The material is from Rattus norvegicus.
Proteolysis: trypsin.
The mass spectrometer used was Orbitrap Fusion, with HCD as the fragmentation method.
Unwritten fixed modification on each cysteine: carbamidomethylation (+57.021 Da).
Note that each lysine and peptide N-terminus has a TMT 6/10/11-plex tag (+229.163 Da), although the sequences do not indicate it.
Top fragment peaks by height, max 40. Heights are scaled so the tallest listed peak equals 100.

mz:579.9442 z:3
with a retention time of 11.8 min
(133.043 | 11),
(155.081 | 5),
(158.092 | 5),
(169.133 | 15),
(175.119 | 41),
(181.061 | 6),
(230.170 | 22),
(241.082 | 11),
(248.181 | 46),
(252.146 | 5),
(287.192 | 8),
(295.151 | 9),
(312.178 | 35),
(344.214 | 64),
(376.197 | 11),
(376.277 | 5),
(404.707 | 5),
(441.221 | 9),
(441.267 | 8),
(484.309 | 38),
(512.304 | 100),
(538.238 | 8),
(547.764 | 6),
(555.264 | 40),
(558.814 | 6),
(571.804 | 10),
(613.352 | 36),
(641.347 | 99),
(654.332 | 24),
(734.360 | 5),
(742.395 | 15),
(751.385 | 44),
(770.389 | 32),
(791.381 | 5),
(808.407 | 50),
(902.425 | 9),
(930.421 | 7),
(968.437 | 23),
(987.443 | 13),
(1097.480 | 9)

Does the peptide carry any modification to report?
None to report.

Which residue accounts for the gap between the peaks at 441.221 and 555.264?
Observed difference: 114.043. Matching residue: asparagine (N). Residue mass: 114.043.

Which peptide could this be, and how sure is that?
GGPAEECGPVNEHR (high, 99%)

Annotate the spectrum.
imm(C(cam)) at 133.043, GP internal at 155.081, y(1)-17 at 158.092, y(1) at 175.119, tag ion at 230.170, b(1) at 287.192, y(2)-17 at 295.151, y(2) at 312.178, b(2) at 344.214, y(6)^2 at 376.197, y(7)^2 at 404.707, y(3) at 441.221, b(3) at 441.267, a(4) at 484.309, b(4) at 512.304, y(4)-17 at 538.238, y(4) at 555.264, a(5) at 613.352, b(5) at 641.347, y(5) at 654.332, y(6)-17 at 734.360, a(6) at 742.395, y(6) at 751.385, b(6) at 770.389, y(7)-17 at 791.381, y(7) at 808.407, a(7) at 902.425, b(7) at 930.421, y(8) at 968.437, b(8) at 987.443, y(9) at 1097.480

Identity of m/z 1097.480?
At m/z 1097.480: y(9), corresponding to the last 9 residues (ECGPVNEHR), charge 1+.

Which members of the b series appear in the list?
b1, b2, b3, b4, b5, b6, b7 and b8.

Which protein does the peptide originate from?
Metabotropic glutamate receptor 2 (Grm2, P31421), residues 44 to 57.